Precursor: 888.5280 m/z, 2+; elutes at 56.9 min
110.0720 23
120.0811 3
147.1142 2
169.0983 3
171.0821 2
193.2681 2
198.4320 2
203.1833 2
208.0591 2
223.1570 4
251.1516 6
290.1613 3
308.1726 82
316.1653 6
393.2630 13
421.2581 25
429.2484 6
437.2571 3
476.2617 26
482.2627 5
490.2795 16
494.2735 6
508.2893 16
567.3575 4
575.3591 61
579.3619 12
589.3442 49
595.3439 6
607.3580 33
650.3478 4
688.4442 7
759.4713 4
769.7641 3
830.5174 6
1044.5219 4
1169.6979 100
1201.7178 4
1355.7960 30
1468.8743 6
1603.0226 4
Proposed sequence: LGHISVPELAALPAFLK - 0.99
Molecular formula: C85H138N20O21
Theoretical neutral mass: 1775.0345 Da
Precursor error: +3.9 ppm
Share of listed intensity explained: 88%
Protein match: Amphoterin-induced protein 3 (AMIGO3, Q86WK7)
Residues: 195-211
Observed mass: 1775.041 Da
Fragment ions:
| m/z | ion |
|---|---|
| 110.0720 | Imm-H |
| 120.0811 | Imm-F |
| 147.1142 | y1 |
| 169.0983 | int. PA |
| 223.1570 | int. HI-CO |
| 251.1516 | int. HI |
| 290.1613 | b3-H2O |
| 308.1726 | b3 |
| 316.1653 | int. PAF |
| 393.2630 | a4 |
| 421.2581 | b4 |
| 429.2484 | int. LPAF |
| 482.2627 | int. PELAA |
| 490.2795 | b5-H2O |
| 508.2893 | b5 |
| 575.3591 | y5 |
| 579.3619 | a6 |
| 589.3442 | b6-H2O |
| 595.3439 | int. PELAAL |
| 607.3580 | b6 |
| 688.4442 | y6 |
| 759.4713 | y7 |
| 830.5174 | y8 |
| 1169.6979 | y11 |
| 1355.7960 | y13 |
| 1468.8743 | y14 |

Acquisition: Species sampled: Homo sapiens. Enzyme: trypsin. The peptide ions were fragmented by HCD.